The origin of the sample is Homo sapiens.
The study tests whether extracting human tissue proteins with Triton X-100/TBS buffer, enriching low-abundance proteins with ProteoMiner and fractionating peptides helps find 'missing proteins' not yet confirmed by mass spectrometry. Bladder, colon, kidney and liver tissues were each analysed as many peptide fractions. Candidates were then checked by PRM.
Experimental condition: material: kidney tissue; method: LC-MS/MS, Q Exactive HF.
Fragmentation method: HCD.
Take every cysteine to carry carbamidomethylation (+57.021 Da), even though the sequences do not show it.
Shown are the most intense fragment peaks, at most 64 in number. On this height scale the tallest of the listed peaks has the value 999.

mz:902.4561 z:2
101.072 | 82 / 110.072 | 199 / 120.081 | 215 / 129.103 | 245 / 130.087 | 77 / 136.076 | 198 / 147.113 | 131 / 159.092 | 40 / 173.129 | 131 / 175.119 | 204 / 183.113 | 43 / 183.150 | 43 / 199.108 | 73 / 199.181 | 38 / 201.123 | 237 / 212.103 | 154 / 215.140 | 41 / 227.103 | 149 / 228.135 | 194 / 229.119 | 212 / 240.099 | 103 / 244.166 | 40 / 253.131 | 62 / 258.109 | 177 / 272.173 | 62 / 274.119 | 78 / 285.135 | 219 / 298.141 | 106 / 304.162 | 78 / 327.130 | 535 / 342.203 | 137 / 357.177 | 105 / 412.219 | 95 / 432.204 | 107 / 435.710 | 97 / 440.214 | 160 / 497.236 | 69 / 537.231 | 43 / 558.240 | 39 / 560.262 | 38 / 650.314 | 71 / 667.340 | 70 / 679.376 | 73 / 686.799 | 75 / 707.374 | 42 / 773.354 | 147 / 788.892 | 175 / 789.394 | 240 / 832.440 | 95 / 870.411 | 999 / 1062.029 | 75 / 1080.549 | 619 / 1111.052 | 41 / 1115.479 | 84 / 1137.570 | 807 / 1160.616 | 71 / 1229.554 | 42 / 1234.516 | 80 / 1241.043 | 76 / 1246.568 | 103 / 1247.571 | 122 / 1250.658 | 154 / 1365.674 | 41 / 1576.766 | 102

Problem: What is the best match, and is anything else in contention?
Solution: LNPNDLGPLPPGWEER
Conf.: confident, 99%

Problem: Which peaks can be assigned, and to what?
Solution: 870.41: y7, 1137.57: y10, 1080.55: y9, 327.13: int(PND), 789.39: y14^2 13C, 175.12: y1, 228.14: b2, 788.89: y14^2, 440.21: int(PNDL), 1250.66: y11, 773.35: y6, 1576.77: y14, 304.16: y2, 650.31: b6-17, 667.34: b6, 497.24: int(PNDLG), 537.23: b5-17, 1365.67: y12, 159.09: Imm-W

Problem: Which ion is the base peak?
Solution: m/z 870.411, ion y7, the last 7 residues (PPGWEER), charge 1+.